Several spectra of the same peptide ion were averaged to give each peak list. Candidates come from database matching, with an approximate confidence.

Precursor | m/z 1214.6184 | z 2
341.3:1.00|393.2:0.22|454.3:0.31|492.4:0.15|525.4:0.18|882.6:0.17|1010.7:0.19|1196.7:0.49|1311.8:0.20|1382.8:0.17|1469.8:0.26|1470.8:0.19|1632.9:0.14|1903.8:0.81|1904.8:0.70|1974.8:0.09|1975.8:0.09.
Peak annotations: 341.3 b(3); 393.2 y(3); 454.3 b(4); 492.4 y(4); 525.4 b(5); 882.6 y(7); 1010.7 y(8); 1196.7 y(9); 1311.8 y(10); 1382.8 y(11); 1469.8 y(12); 1470.8 y(12)+i; 1632.9 y(13); 1903.8 y(16); 1904.8 y(16)+i; 1974.8 y(17); 1975.8 y(17)+i
Proposed peptide: LVQLAPSSYSADWQVQYVFAR (0.99)
Modifications: none
Chemical formula: C113H166N28O32
Calculated monoisotopic mass: 2427.2223 Da
Share of listed intensity explained: 100%
Backbone bonds with an ion: 12 of 20

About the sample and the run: Species sampled: Zea mays. Fragmented using HCD. Low-resolution MS/MS; allow 0.5 m/z on fragment masses.